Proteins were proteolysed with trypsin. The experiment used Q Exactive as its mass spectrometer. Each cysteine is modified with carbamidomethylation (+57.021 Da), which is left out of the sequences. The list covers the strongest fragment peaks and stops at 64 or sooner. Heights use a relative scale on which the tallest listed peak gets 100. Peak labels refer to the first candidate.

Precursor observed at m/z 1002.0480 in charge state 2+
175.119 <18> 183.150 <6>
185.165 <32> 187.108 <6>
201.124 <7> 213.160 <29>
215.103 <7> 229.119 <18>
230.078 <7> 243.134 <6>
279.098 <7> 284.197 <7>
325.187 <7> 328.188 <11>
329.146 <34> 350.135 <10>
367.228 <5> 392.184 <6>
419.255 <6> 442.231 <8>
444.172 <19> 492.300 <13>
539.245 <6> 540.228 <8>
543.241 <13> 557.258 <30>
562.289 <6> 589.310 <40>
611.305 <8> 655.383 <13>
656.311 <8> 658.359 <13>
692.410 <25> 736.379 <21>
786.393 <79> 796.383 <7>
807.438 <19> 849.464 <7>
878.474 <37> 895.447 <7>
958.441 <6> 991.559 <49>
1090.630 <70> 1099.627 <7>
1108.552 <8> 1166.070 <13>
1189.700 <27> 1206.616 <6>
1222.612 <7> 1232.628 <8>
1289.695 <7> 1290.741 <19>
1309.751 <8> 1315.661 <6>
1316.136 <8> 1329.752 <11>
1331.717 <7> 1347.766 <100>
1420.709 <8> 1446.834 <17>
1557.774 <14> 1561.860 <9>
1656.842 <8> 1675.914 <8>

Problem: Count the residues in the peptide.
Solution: 19 residues in total.

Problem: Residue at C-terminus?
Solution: Arginine, written R.

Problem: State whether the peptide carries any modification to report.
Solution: Nope.

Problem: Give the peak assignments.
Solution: 175.119 is y1 | 185.165 is internal-VL-CO | 187.108 is internal-DV-CO | 201.124 is a2 | 213.160 is internal-VL | 215.103 is internal-DV | 229.119 is b2 | 230.078 is internal-ND | 284.197 is internal-VLA | 328.188 is b3 | 329.146 is internal-DVN | 442.231 is b4 | 444.172 is internal-DVND | 539.245 is b5-H2O | 540.228 is b5-NH3 | 557.258 is b5 | 692.410 is y6 | 796.383 is b8-H2O | 807.438 is y7 | 878.474 is y8 | 895.447 is b9-H2O | 991.559 is y9 | 1090.630 is y10 | 1189.700 is y11 | 1290.741 is y12 | 1329.752 is y13-H2O | 1347.766 is y13 | 1446.834 is y14 | 1561.860 is y15 | 1675.914 is y16

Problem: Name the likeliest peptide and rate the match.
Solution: IDVNDVGTVVLADTVGFIR 0.99

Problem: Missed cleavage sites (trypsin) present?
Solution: Zero.

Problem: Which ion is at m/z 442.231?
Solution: m/z 442.231: b4, the first 4 residues (IDVN), charge 1+.